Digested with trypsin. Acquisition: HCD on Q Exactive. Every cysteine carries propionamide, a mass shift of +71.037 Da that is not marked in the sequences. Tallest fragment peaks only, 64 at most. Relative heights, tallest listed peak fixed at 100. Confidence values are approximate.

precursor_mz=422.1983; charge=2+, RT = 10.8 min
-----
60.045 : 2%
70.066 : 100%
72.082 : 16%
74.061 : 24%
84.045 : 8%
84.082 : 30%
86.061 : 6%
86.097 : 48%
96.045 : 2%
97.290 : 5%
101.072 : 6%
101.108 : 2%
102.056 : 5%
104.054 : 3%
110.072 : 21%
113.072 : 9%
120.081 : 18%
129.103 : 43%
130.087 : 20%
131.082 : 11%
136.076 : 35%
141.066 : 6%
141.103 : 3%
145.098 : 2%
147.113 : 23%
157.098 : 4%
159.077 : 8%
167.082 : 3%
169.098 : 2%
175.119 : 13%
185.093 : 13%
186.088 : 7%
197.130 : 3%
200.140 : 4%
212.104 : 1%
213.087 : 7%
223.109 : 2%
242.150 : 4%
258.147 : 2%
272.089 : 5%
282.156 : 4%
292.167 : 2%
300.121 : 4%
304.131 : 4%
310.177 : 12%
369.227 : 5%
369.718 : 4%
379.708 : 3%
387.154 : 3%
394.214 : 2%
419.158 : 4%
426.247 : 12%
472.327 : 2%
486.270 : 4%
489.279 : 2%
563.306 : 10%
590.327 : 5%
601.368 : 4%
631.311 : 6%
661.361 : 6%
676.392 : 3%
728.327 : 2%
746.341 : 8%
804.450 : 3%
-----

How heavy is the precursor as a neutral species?
The value is 842.382 Da, the product of (m/z − 1.00728) and 2.

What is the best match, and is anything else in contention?
PDSSFYK
Match confidence: 99%

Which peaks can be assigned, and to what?
P immonium (70.07), y(1)-H2O (129.10), Y immonium (136.08), K-NH3 immonium (84.08), y(1) (147.11), y(1)-NH3 (130.09), F immonium (120.08), a(2) (185.09), y(2) (310.18), y(6) (746.34), b(2) (213.09), y(5) (631.31), b(3) (300.12), b(4) (387.15), S immonium (60.05), y(6)-H2O (728.33), y(2)-H2O (292.17), K immonium (101.11)